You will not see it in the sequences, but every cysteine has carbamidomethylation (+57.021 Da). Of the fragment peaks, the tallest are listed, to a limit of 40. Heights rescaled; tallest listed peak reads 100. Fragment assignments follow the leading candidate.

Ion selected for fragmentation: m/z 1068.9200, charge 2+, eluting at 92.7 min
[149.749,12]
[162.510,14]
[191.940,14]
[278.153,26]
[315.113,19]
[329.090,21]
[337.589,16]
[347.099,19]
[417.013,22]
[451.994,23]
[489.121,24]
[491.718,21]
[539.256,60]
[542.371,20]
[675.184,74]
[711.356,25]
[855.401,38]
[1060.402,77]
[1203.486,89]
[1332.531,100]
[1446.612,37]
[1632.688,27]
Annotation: y2 278.15 | y5 539.26 | y7 711.36 | y9 855.40 | y12 1203.49 | y13 1332.53 | b3-NH3 329.09 | b4-NH3 489.12 | b6-NH3 675.18 | precursor-NH3²⁺ 1060.40 | int. CGE 347.10
Candidates, best first:
- QCGCGEIEGCMGSATGGFMK (90%)
Mods: only the fixed ones | Error: +2.4 ppm | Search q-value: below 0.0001 | Protein match: DB domain-containing protein (CELE_F55H12.4, P90889) | Organism: Caenorhabditis elegans | Observed mass: 2135.825 Da

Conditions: The biological material was derived from Caenorhabditis elegans. The study asks whether mild iron depletion, through frataxin silencing or the iron chelator bipyridine, protects C. elegans against hypoxia-, age- and proteotoxicity-induced neuromuscular decline, possibly by counteracting ferroptosis. Proteomics of worm lysates was used to examine the mechanism. Sample conditions: material: whole worms; extract: tryptic digest of worm lysate. The proteins had been digested by trypsin. Spectra were acquired on Q Exactive.